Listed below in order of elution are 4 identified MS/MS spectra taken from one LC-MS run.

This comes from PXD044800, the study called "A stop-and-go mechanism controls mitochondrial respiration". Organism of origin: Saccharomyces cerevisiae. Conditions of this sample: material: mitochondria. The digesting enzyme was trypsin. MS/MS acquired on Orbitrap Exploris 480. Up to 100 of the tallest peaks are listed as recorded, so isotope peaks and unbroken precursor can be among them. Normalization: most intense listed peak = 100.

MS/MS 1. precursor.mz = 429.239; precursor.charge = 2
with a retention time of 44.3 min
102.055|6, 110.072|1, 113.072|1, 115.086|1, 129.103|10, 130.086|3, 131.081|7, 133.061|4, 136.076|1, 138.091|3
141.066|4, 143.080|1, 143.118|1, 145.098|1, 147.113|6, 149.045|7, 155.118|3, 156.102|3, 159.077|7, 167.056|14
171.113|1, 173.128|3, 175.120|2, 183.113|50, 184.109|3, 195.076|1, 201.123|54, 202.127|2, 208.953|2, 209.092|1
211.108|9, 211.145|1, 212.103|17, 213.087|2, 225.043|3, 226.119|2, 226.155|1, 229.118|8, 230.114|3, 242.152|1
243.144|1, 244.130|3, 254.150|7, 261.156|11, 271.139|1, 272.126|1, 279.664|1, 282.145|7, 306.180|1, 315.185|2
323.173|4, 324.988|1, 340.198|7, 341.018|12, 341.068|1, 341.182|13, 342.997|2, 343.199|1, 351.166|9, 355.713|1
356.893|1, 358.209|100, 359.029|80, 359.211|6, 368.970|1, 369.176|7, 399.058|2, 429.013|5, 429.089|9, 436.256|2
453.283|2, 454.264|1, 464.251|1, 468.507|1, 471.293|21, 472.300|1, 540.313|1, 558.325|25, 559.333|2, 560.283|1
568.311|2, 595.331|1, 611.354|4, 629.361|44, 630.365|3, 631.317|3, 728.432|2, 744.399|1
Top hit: EVASLPNK
Estimated probability: 99%
Other contenders: none found
Elemental formula: C37H64N10O13
Explained intensity: 61%
Species: Saccharomyces cerevisiae
Residues the ladder does not order: none
Explained peaks:
a1	102.055
y1-H2O	129.103
y1-NH3	130.086
int AS-CO	131.081
int AS-H2O	141.066
int VA-CO	143.118
y1	147.113
int AS	159.077
int VA	171.113
int PN-CO	184.109
a2	201.123
a2 isotope	202.127
b2-H2O	211.108
int LP	211.145
int PN	212.103
b2	229.118
y2-H2O	243.144
y2-NH3	244.130
y2	261.156
y5²⁺	279.664
b3-H2O	282.145
y6-H2O²⁺	306.180
y6²⁺	315.185
y3-H2O	340.198
y3-NH3	341.182
y7-H2O²⁺	355.713
y3	358.209
y3 isotope	359.211
b4-H2O	369.176
y4-H2O	453.283
y4-NH3	454.264
y4	471.293
y4 isotope	472.300
y5-H2O	540.313
y5	558.325
y5 isotope	559.333
y6-H2O	611.354
y6	629.361
y6 isotope	630.365
y7	728.432

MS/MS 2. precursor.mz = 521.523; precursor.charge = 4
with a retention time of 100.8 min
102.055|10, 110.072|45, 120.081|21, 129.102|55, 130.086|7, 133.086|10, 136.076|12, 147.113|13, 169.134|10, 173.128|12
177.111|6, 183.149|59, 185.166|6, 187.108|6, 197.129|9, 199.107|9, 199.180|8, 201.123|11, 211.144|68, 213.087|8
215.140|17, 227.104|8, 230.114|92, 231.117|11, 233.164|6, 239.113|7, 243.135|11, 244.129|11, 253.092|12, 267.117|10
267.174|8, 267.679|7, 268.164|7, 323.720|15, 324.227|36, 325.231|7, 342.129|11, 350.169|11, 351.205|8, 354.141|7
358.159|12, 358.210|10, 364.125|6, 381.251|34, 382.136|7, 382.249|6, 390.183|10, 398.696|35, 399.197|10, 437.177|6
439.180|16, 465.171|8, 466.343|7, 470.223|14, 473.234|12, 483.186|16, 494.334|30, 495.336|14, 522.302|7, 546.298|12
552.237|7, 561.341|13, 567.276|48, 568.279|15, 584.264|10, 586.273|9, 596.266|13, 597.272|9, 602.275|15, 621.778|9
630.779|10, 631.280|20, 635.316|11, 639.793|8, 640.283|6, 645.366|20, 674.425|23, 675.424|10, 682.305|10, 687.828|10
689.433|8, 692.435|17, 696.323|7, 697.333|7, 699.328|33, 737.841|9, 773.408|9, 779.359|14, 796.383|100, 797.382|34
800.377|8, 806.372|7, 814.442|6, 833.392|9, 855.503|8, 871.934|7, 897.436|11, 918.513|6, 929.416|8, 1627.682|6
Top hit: IPLLGPTLEDHTPPEDKPN
Estimated probability: 99%
Other contenders: none found
Elemental formula: C93H147N23O31
Explained intensity: 69%
Species: Saccharomyces cerevisiae
Residues the ladder does not order: I1-P2, L4-G5, P6-T7, E9-H11, P18-N19
Explained peaks:
immonium E	102.055
immonium H	110.072
a2	183.149
int TL-H2O	197.129
int PT	199.107
b2	211.144
y2-NH3	213.087
int TL	215.140
int PE	227.104
y2	230.114
y2 isotope	231.117
int HT	239.113
int LE	243.135
int DK	244.129
int DH	253.092
int LGP	268.164
b3	324.227
b3 isotope	325.231
int PED	342.129
y6²⁺	350.169
int DHT	354.141
int LED	358.159
y3	358.210
int EDH-H2O	364.125
int PLLG	381.251
int EDH	382.136
y7-NH3²⁺	390.183
y7²⁺	398.696
y7²⁺ isotope	399.197
int PPED	439.180
int PEDK	470.223
y4	473.234
int EDHT	483.186
b5	494.334
b5 isotope	495.336
int PPEDK	567.276
int PPEDK isotope	568.279
y5-H2O	584.264
y5	602.275
y11-H2O²⁺	630.779
y11-NH3²⁺	631.280
y11²⁺	639.793
b7-H2O	674.425
b7-H2O isotope	675.424
y6-NH3	682.305
b7	692.435
y12²⁺	696.323
y6	699.328
y13-H2O²⁺	737.841
y7-NH3	779.359
y7	796.383
y7 isotope	797.382
y8	897.436

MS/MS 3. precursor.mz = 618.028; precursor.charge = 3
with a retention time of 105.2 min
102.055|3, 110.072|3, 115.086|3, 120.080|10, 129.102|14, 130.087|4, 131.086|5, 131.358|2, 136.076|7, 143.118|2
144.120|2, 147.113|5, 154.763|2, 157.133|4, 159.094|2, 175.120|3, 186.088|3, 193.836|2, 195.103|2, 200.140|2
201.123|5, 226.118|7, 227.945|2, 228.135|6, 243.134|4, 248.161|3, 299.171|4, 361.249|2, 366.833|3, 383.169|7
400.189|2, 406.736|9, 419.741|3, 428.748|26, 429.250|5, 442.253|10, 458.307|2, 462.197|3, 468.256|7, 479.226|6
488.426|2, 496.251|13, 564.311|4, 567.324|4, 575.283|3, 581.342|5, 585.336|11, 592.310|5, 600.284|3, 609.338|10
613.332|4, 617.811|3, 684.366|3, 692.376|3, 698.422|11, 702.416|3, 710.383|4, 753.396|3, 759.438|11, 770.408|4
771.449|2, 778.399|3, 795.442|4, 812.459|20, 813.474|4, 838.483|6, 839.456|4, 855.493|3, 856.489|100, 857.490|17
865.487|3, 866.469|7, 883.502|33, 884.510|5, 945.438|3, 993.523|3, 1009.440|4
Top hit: AKANSIINAIPGNNILTK
Estimated probability: 99%
Other contenders: none found
Elemental formula: C81H142N24O25
Explained intensity: 70%
Species: Saccharomyces cerevisiae
Residues the ladder does not order: A1-K2, A3-I6, N13-I15
Explained peaks:
y1-H2O	129.102
y1-NH3	130.087
y1	147.113
int AN	186.088
b2	200.140
int SI	201.123
int IN	228.135
y2	248.161
int INA	299.171
y3	361.249
int PGNN	383.169
b8²⁺	406.736
y8-H2O²⁺	419.741
y8²⁺	428.748
y8²⁺ isotope	429.250
b9²⁺	442.253
int PGNNI	496.251
b6-H2O	567.324
b6	585.336
int PGNNIL	609.338
b7	698.422
y6	702.416
y7	759.438
b8-NH3	795.442
b8	812.459
y8-H2O	838.483
y8-NH3	839.456
y8	856.489
y8 isotope	857.490
b9-H2O	865.487
b9-NH3	866.469
b9	883.502
b9 isotope	884.510

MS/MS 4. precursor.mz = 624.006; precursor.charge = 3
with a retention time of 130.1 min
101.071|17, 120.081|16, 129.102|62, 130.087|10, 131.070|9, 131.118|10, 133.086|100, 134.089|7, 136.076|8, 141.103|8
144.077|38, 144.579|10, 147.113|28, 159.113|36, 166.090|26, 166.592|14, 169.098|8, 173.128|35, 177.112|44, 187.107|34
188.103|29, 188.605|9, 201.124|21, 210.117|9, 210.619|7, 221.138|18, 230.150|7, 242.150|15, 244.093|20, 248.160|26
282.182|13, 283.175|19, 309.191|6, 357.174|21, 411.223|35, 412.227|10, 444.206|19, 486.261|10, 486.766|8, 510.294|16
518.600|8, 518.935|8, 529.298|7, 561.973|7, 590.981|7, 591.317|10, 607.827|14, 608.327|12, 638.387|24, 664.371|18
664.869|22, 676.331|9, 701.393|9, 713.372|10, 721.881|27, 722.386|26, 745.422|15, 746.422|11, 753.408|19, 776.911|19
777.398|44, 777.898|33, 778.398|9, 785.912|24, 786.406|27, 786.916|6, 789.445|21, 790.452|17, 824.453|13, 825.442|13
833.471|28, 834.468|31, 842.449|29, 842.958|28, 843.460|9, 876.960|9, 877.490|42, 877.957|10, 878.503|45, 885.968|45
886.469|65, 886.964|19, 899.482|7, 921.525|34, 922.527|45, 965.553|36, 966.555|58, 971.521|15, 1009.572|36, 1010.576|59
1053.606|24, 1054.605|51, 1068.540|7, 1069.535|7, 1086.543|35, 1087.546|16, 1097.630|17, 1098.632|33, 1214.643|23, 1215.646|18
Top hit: VSLQDIKDFADKVYTK
Estimated probability: 99%
Other contenders: none found
Elemental formula: C85H136N20O27
Explained intensity: 47%
Species: Saccharomyces cerevisiae
Residues the ladder does not order: none
Explained peaks:
immonium Q	101.071
immonium F	120.081
y1-H2O	129.102
y1-NH3	130.087
immonium Y	136.076
y1	147.113
a2	159.113
b2-H2O	169.098
b2	187.107
y2-H2O	230.150
y2	248.160
b3-H2O	282.182
y3	411.223
y3 isotope	412.227
int SLQD	444.206
y8²⁺	486.261
y8²⁺ isotope	486.766
y4	510.294
y14³⁺	561.973
y15³⁺	590.981
y15³⁺ isotope	591.317
y10²⁺	607.827
y10²⁺ isotope	608.327
y5	638.387
y11²⁺	664.371
y11²⁺ isotope	664.869
y12-NH3²⁺	713.372
y12²⁺	721.881
y12²⁺ isotope	722.386
y6	753.408
y13-H2O²⁺	776.911
y13-NH3²⁺	777.398
y13-NH3²⁺ isotope	777.898
y13-NH3²⁺ 2nd isotope	778.398
y13²⁺	785.912
y7	824.453
y14²⁺	842.449
y14²⁺ isotope	842.958
y14²⁺ 2nd isotope	843.460
y15-H2O²⁺	876.960
y15²⁺	885.968
y15²⁺ isotope	886.469
y15²⁺ 2nd isotope	886.964
b8	899.482
y8	971.521
y9-H2O	1068.540
y9-H2O isotope	1069.535
y9	1086.543
y9 isotope	1087.546
y10	1214.643
y10 isotope	1215.646